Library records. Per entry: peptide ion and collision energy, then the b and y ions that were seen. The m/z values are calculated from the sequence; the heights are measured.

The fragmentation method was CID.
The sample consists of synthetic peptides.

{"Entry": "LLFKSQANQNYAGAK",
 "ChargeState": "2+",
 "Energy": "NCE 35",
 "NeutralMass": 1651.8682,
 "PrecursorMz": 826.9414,
 "peaks": {"275.17": [46, "y3"], "346.21": [73, "y4"], "374.24": [44, "b3"], "376.19": [2, "y7 2+"], "433.21": [1, "y8 2+"], "502.34": [41, "b4"], "509.27": [60, "y5"], "515.79": [2, "b9 2+"], "532.76": [3, "y10 2+"], "572.81": [9, "b10 2+"], "576.28": [7, "y11 2+"], "589.37": [88, "b5"], "623.31": [222, "y6"], "640.32": [240, "y12 2+"], "654.34": [21, "b11 2+"], "689.86": [12, "b12 2+"], "713.86": [730, "y13 2+"], "717.43": [79, "b6"], "718.37": [31, "b13 2+"], "751.37": [88, "y7"], "753.89": [26, "b14 2+"], "770.40": [105, "y14 2+"], "788.47": [114, "b7"], "865.42": [299, "y8"], "902.51": [36, "b8"], "936.45": [383, "y9"], "1030.57": [56, "b9"], "1064.51": [237, "y10"], "1144.61": [36, "b10"], "1151.54": [999, "y11"], "1279.64": [93, "y12"], "1307.67": [55, "b11"], "1378.71": [67, "b12"], "1426.71": [57, "y13"], "1435.73": [22, "b13"], "1506.77": [42, "b14"], "1539.79": [1, "y14"]}}

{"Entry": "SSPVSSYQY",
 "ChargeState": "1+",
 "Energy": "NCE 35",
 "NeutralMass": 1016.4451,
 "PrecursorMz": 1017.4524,
 "peaks": {"310.14": [15, "y2"], "371.19": [26, "b4"], "458.22": [43, "b5"], "473.20": [54, "y3"], "545.26": [57, "b6"], "560.24": [37, "y4"], "647.27": [215, "y5"], "708.32": [220, "b7"], "746.34": [10, "y6"], "836.38": [632, "b8"], "843.39": [999, "y7"]}}

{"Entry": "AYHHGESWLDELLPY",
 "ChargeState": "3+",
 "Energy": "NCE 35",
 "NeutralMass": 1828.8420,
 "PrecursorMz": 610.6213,
 "peaks": {"182.08": [7, "y1"], "279.13": [999, "y2"], "348.15": [1, "b6 2+"], "372.17": [1, "b3"], "391.66": [1, "b7 2+"], "392.22": [37, "y3"], "484.70": [7, "b8 2+"], "505.30": [2, "y4"], "541.25": [18, "b9 2+"], "566.25": [4, "b5"], "598.76": [10, "b10 2+"], "634.34": [2, "y5"], "663.28": [20, "b11 2+"], "695.29": [5, "b6"], "719.82": [274, "b12 2+"], "749.37": [4, "y6"], "782.32": [2, "b7"], "824.89": [60, "b14 2+"], "862.46": [2, "y7"], "968.40": [2, "b8"], "1048.54": [1, "y8"], "1081.48": [2, "b9"], "1135.57": [1, "y9"], "1196.51": [2, "b10"], "1264.61": [1, "y10"], "1325.55": [1, "b11"], "1438.64": [1, "b12"]}}

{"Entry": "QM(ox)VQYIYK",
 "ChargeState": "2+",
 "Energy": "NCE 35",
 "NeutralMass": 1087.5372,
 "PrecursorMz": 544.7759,
 "peaks": {"276.10": [103, "b2"], "310.18": [999, "y2"], "357.69": [90, "y5 2+"], "375.17": [107, "b3"], "407.23": [70, "y6 2+"], "423.26": [480, "y3"], "480.75": [165, "y7 2+"], "503.23": [115, "b4"], "586.32": [859, "y4"], "666.29": [32, "b5"], "714.38": [478, "y5"], "779.38": [103, "b6"], "813.45": [672, "y6"], "942.44": [250, "b7"], "960.49": [56, "y7"]}}

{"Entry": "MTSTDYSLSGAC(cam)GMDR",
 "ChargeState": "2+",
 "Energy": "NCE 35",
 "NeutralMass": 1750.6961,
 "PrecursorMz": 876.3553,
 "peaks": {"290.15": [30, "y2"], "320.13": [4, "b3"], "421.18": [25, "b4"], "421.19": [25, "y3"], "478.21": [156, "y4"], "527.23": [3, "y10 2+"], "536.20": [89, "b5"], "608.76": [11, "y11 2+"], "638.24": [347, "y5"], "666.27": [5, "y12 2+"], "699.27": [92, "b6"], "709.28": [151, "y6"], "716.80": [22, "y13 2+"], "760.31": [153, "y14 2+"], "766.30": [831, "y7"], "786.30": [54, "b7"], "810.84": [46, "y15 2+"], "853.33": [999, "y8"], "899.38": [92, "b8"], "966.41": [394, "y9"], "986.41": [126, "b9"], "1043.44": [34, "b10"], "1053.45": [734, "y10"], "1114.47": [92, "b11"], "1216.51": [382, "y11"], "1274.50": [73, "b12"], "1331.52": [171, "b13"], "1331.54": [171, "y12"], "1432.58": [72, "y13"], "1462.56": [43, "b14"], "1519.62": [82, "y14"], "1577.59": [41, "b15"], "1620.66": [7, "y15"]}}

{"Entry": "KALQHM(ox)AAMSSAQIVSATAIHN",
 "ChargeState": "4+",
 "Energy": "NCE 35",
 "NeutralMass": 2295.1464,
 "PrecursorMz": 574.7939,
 "peaks": {"192.11": [1, "y3 2+"], "200.14": [3, "b2"], "221.14": [2, "b4 2+"], "242.46": [23, "b6 3+"], "266.14": [7, "b7 3+"], "270.12": [44, "y2"], "278.15": [14, "y5 2+"], "313.22": [19, "b3"], "333.50": [13, "b9 3+"], "357.18": [57, "y7 2+"], "362.51": [19, "b10 3+"], "363.19": [17, "b6 2+"], "383.20": [200, "y3"], "391.52": [71, "b11 3+"], "406.72": [49, "y8 2+"], "415.20": [23, "b12 3+"], "434.23": [19, "b8 2+"], "441.28": [30, "b4"], "454.24": [164, "y4"], "457.89": [74, "b13 3+"], "463.26": [46, "y9 2+"], "495.58": [374, "b14 3+"], "499.75": [68, "b9 2+"], "527.29": [65, "y10 2+"], "528.61": [999, "b15 3+"], "543.27": [116, "b10 2+"], "555.29": [364, "y5"], "557.62": [563, "b16 3+"], "562.81": [199, "y11 2+"], "578.34": [9, "b5"], "581.30": [25, "b17 3+"], "586.78": [44, "b11 2+"], "606.32": [18, "y12 2+"], "614.98": [269, "b18 3+"], "619.30": [45, "y18 3+"], "622.30": [68, "b12 2+"], "626.33": [257, "y6"], "638.66": [95, "b19 3+"], "676.35": [122, "b20 3+"], "686.33": [465, "b13 2+"], "699.68": [44, "y20 3+"], "713.36": [326, "y7"], "715.36": [191, "y14 2+"], "722.04": [492, "b21 3+"], "725.38": [28, "b6"], "742.87": [673, "b14 2+"], "750.88": [30, "y15 2+"], "786.40": [44, "y16 2+"], "792.41": [173, "b15 2+"], "796.41": [116, "b7"], "812.43": [103, "y8"], "867.45": [6, "b8"], "871.44": [26, "b17 2+"], "921.96": [11, "b18 2+"], "925.51": [11, "y9"], "928.44": [6, "y18 2+"], "957.48": [23, "b19 2+"], "992.47": [1, "y19 2+"], "998.49": [2, "b9"], "1014.02": [3, "b20 2+"], "1084.53": [1, "y21 2+"], "1085.52": [1, "b10"], "1243.59": [1, "b12"], "1571.78": [1, "y16"]}}

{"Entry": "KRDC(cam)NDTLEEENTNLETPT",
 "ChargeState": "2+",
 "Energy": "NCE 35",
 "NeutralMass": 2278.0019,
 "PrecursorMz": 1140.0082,
 "peaks": {"318.17": [1, "y3"], "400.23": [24, "b3"], "447.21": [3, "y4"], "560.26": [9, "b4"], "560.29": [9, "y5"], "566.76": [2, "b9 2+"], "631.28": [5, "b10 2+"], "674.30": [34, "b5"], "674.34": [34, "y6"], "695.80": [6, "b11 2+"], "752.82": [8, "b12 2+"], "775.38": [8, "y7"], "789.33": [304, "b6"], "803.34": [15, "b13 2+"], "860.37": [65, "b14 2+"], "889.43": [20, "y8"], "890.38": [59, "b7"], "916.91": [127, "b15 2+"], "981.43": [547, "b16 2+"], "1003.46": [125, "b8"], "1018.47": [85, "y9"], "1031.95": [999, "b17 2+"], "1075.96": [31, "y18 2+"], "1080.48": [65, "b18 2+"], "1132.51": [73, "b9"], "1147.51": [2, "y10"], "1261.55": [150, "b10"], "1276.55": [14, "y11"], "1389.64": [10, "y12"], "1390.59": [145, "b11"], "1490.69": [37, "y13"], "1504.63": [75, "b12"], "1605.68": [40, "b13"], "1605.71": [40, "y14"], "1719.72": [42, "b14"], "1719.76": [42, "y15"], "1832.81": [34, "b15"], "1879.79": [16, "y16"], "1961.85": [61, "b16"], "1994.81": [6, "y17"]}}